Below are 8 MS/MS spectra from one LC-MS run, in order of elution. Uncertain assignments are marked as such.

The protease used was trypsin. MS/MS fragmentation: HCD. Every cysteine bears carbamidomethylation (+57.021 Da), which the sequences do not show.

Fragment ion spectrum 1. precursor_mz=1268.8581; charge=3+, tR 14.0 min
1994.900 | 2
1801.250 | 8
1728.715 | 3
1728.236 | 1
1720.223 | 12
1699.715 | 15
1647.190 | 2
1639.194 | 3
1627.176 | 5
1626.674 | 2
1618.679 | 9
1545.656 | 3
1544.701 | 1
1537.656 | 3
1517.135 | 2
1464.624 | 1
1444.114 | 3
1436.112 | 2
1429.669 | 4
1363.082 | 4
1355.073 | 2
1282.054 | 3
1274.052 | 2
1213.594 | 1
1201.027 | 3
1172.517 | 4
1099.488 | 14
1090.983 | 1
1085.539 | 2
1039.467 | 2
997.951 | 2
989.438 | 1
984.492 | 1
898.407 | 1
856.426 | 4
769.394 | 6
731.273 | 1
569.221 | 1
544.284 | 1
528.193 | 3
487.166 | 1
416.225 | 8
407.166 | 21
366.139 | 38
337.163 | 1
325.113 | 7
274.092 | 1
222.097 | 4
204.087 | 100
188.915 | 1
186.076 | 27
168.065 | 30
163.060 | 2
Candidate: AQHN[Glycan:HexNAc5Hex4Fuc1]DSEQTQSPQQPGSR
Confidence: fairly confident
Peak labels:
416.225 → y4
544.284 → y5
769.394 → y7
856.426 → y8
984.492 → y9
1085.539 → y10
1213.594 → y11
1429.669 → y13
1544.701 → y14
898.407 → y16++
337.163 → b3
168.065 → HexNAc-2H2O
186.076 → HexNAc-H2O
204.087 → HexNAc
366.139 → HexHexNAc
528.193 → Hex2HexNAc
997.951 → Y0++
1099.488 → Y1++
1172.517 → Y1+Fuc++
1201.027 → Y2++
1274.052 → Y2+Fuc++
1282.054 → Y3++
1363.082 → Y4++
1444.114 → Y5++
1994.900 → Y0

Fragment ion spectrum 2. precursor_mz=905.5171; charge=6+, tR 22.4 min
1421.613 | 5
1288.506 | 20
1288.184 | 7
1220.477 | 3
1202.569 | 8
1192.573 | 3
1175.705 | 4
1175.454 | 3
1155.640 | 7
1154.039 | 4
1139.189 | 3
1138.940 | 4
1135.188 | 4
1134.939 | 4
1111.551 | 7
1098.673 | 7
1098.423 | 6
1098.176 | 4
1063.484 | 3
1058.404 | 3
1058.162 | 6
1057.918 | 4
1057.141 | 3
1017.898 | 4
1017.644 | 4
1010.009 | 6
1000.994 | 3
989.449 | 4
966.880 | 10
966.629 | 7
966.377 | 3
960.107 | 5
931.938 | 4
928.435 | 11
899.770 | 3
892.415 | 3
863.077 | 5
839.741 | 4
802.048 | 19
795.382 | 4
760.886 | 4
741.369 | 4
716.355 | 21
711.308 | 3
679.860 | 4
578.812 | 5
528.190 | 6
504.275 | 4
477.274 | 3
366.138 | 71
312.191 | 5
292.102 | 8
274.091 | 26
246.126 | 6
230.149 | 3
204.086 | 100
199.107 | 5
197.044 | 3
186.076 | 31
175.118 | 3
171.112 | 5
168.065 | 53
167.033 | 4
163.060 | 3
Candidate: no confident match

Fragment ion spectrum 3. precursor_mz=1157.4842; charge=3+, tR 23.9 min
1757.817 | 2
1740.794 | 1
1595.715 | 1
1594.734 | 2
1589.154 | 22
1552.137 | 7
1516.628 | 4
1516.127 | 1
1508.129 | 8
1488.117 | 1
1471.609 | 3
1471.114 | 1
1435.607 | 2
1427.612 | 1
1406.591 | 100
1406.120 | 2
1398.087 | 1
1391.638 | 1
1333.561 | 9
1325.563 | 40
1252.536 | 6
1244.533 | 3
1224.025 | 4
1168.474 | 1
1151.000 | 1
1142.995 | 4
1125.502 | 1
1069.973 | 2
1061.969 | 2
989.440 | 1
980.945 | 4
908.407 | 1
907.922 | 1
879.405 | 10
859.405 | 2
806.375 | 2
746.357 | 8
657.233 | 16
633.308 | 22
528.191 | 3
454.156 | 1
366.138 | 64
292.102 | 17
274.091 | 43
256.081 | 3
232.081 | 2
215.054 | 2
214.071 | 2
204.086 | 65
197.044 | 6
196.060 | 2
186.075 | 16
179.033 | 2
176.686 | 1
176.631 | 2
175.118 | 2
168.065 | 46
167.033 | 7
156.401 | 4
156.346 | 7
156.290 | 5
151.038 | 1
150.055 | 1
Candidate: no reliable match

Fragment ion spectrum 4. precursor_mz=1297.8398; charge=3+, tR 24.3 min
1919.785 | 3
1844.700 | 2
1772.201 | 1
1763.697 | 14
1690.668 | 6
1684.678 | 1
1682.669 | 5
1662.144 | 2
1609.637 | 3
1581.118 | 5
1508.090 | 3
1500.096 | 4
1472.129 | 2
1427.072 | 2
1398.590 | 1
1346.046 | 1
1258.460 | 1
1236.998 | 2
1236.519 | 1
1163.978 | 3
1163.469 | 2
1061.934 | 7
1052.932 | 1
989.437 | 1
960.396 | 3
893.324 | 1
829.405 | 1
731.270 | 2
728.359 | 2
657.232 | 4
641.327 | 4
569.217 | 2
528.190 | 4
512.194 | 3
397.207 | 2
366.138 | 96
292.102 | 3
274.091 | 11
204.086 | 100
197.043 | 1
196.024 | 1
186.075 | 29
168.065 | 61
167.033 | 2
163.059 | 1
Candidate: NPCTSEQNCTSPFSYK, glycosylated (about 1972 Da of glycan, composition uncertain)
Confidence: fairly confident
Peak labels:
397.207 → y3
641.327 → y5
728.359 → y6
829.405 → y7
989.437 → y8
1690.668 → y14-H2O
168.065 → HexNAc-2H2O
186.075 → HexNAc-H2O
204.086 → HexNAc
366.138 → HexHexNAc
512.194 → HexHexNAcFuc
528.190 → Hex2HexNAc
960.396 → Y0++
1061.934 → Y1++
1163.469 → Y2++
1919.785 → Y0
1163.978 → Y2++ isotope

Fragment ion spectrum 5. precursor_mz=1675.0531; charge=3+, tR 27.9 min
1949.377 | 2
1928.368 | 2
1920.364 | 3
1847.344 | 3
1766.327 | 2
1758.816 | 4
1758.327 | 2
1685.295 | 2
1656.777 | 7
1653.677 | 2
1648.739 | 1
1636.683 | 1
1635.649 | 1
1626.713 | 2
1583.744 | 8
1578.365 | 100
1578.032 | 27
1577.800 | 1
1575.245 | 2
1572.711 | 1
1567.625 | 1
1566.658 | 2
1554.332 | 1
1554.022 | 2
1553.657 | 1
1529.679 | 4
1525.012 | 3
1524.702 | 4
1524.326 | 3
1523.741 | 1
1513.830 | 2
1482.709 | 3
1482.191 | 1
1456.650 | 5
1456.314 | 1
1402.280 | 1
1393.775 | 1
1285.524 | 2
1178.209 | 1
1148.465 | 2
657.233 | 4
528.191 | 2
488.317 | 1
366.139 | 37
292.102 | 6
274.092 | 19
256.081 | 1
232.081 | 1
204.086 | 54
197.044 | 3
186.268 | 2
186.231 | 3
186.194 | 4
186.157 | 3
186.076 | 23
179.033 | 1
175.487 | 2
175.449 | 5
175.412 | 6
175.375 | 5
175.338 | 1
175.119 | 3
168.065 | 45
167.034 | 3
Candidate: DEGTYTCALHHSGHSPPISSQN[Glycan:HexNAc4Hex5Fuc1NeuAc1]VTVLR
Confidence: fairly confident
Peak labels:
175.119 → y1
488.317 → y4
1148.465 → b10
1285.524 → b11
1653.677 → b15
1635.649 → b15-H2O
168.065 → HexNAc-2H2O
186.076 → HexNAc-H2O
204.086 → HexNAc
274.092 → NeuAc-H2O
292.102 → NeuAc
366.139 → HexHexNAc
528.191 → Hex2HexNAc
657.233 → HexHexNAcNeuAc
1482.191 → Y0++
1583.744 → Y1++
1656.777 → Y1+Fuc++
1685.295 → Y2++
1847.344 → Y4++
1928.368 → Y5++

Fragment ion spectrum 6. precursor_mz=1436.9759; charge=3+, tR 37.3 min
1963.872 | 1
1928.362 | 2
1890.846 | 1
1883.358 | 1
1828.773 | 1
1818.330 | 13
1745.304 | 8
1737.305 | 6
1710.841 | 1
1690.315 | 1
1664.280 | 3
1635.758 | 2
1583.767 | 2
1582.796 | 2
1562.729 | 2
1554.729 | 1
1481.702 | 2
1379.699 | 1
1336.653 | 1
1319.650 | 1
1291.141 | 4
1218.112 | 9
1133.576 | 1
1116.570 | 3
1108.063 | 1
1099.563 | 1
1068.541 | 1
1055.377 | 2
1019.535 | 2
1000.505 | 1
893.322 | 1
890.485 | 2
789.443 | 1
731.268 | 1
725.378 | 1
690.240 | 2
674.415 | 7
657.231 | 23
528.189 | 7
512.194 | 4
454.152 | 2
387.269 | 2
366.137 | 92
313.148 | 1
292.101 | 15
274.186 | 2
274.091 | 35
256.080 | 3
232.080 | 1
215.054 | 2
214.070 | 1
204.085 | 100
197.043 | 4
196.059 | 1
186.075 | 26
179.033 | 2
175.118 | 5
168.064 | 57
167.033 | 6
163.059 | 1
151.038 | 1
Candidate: LDAPTNLQFVNETDSTVLVR carrying about 2077 Da of N-glycan of unsettled composition
Confidence: fairly confident
Peak labels:
175.118 → y1
274.186 → y2
387.269 → y3
674.415 → y6
789.443 → y7
890.485 → y8
1019.535 → y9
1133.576 → y10
1379.699 → y12
725.378 → b7
1000.505 → b9
1099.563 → b10
168.064 → HexNAc-2H2O
186.075 → HexNAc-H2O
204.085 → HexNAc
366.137 → HexHexNAc
512.194 → HexHexNAcFuc
528.189 → Hex2HexNAc
1218.112 → Y1++
1291.141 → Y1+Fuc++
1319.650 → Y2++
1481.702 → Y4++
1562.729 → Y5++
313.148 → internal-PTN

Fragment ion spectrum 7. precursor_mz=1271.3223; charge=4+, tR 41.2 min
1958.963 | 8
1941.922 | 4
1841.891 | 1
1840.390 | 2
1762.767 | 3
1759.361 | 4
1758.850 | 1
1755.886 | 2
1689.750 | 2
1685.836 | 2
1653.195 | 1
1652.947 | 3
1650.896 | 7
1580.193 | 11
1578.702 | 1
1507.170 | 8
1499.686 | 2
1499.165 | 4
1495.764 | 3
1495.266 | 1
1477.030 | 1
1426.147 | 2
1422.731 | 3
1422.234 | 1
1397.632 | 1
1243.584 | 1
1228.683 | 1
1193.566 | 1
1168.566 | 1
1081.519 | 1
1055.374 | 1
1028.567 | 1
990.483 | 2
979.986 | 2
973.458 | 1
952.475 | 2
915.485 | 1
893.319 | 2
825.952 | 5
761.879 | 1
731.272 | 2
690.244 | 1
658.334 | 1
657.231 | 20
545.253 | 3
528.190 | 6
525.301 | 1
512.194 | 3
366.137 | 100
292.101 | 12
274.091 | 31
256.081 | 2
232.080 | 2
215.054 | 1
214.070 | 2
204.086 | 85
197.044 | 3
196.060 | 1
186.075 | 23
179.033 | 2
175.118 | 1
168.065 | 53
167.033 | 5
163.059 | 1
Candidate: SNYTPITNVPPEVTVLTNSPVELR plus an N-glycan near 2442 Da; its composition is open
Confidence: fairly confident
Peak labels:
175.118 → y1
915.485 → y8
1028.567 → y9
1228.683 → y11
1650.896 → y15
825.952 → y15++
990.483 → b9
973.458 → b9-NH3
168.065 → HexNAc-2H2O
186.075 → HexNAc-H2O
204.086 → HexNAc
366.137 → HexHexNAc
512.194 → HexHexNAcFuc
528.190 → Hex2HexNAc
1422.234 → Y1++
1495.266 → Y1+Fuc++
525.301 → internal-PITNV
1422.731 → Y1++ isotope
1495.764 → Y1+Fuc++ isotope

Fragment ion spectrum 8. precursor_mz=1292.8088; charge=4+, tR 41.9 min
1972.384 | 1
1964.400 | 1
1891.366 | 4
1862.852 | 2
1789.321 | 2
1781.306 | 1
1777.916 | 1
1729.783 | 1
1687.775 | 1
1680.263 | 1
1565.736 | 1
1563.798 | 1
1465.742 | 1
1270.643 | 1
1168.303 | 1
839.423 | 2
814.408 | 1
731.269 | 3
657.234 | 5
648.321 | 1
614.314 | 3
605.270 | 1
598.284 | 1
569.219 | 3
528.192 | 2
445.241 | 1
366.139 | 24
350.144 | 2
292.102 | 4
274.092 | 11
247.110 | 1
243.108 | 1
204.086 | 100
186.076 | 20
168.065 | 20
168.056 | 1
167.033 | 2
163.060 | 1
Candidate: unidentified